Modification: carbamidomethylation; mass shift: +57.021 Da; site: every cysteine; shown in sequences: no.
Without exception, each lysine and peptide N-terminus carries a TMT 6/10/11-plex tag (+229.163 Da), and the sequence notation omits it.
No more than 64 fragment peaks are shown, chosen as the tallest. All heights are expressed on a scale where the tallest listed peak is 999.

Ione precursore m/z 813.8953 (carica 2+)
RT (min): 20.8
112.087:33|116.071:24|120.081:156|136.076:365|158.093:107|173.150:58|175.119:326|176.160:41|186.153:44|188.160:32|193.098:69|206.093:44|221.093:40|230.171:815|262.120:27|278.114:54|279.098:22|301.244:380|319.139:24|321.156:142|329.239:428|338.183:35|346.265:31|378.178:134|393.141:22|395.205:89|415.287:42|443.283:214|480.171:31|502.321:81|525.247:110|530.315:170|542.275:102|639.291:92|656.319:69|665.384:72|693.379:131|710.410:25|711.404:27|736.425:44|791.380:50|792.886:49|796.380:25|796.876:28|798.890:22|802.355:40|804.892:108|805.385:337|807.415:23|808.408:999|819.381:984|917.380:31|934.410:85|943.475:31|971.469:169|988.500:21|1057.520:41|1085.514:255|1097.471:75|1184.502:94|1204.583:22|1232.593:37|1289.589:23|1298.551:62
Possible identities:
#1 VNSYDYNFGYR (near certain)
Modifications: only the fixed ones; Molecular formula: C72[13C]4H104N17[15N]O22; Theoretical neutral mass: 1625.7677 Da; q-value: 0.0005; From protein: Uncharacterized protein (CHLRE_13g577352v5, A0A2K3D081); Residues: 632-642; Species: Chlamydomonas reinhardtii
What each peak is: 175.119 [y1 +R], 338.183 [y2 +Y], 395.205 [y3 +G], 542.275 [y4 +F], 656.319 [y5 +N], 819.381 [y6 +Y], 934.410 [y7 +D], 1097.471 [y8 +Y], 1184.502 [y9 +S], 1298.551 [y10 +N], 329.239 [b1 +V], 443.283 [b2 +N], 530.315 [b3 +S], 693.379 [b4 +Y], 808.408 [b5 +D], 971.469 [b6 +Y], 1085.514 [b7 +N], 1232.593 [b8 +F], 158.093 [y1-NH3], 321.156 [y2-NH3], 378.178 [y3-NH3], 525.247 [y4-NH3], 639.291 [y5-NH3], 802.355 [y6-NH3], 917.380 [y7-NH3], 791.380 [b5-NH3], 301.244 [a1], 415.287 [a2], 502.321 [a3], 665.384 [a4], 943.475 [a6], 1057.520 [a7], 1204.583 [a8], 804.892 [prec-H2O++], 805.385 [prec-NH3++], 193.098 [int GY-CO], 221.093 [int GY], 262.120 [int NF], 278.114 [int YN], 279.098 [int YD], 319.139 [int NFG], 393.141 [int DYN], 480.171 [int NSYD], 112.087 [R-NH3 immonium], 120.081 [F immonium], 136.076 [Y immonium], 230.171 [intact tag]

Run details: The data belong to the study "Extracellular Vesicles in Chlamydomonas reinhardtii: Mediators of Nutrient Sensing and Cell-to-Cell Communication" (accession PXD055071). Biological source: Chlamydomonas reinhardtii. Sample details: material: extracellular vesicles from culture medium. The digest was prepared with trypsin. Acquisition: HCD on Orbitrap Fusion.